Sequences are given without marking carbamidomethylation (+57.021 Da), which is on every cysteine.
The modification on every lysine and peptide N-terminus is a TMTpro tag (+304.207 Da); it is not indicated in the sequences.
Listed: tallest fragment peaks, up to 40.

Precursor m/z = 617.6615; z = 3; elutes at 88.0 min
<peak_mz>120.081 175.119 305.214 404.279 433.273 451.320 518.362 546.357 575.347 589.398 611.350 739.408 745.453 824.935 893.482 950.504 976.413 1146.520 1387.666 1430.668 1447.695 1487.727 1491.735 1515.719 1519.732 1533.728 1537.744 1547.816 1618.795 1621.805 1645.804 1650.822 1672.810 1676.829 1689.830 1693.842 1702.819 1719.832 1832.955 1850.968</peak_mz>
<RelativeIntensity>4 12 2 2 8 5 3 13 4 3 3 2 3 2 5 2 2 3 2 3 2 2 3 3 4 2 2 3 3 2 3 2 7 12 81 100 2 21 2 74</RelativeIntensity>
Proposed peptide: VGNLGLATSFFNER with a sodium ion in place of a proton (+21.982 Da) (unlocalised), probability 0.40; or something else, probability 0.60
Peak assignments:
- 120.081: imm F
- 175.119: y1
- 305.214: intact tag
- 404.279: b1
- 575.347: b3
- 745.453: b5
- 976.413: y8-NH3
- 1146.520: y10-NH3
- 1430.668: y13-NH3
- 1447.695: y13
- 1850.968: precursor

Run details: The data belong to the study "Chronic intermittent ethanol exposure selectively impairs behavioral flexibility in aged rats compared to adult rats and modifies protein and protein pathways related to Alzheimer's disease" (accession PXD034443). The biological source of the sample is Rattus norvegicus. Protease for the digest: trypsin. Analysis was carried out on Q Exactive HF.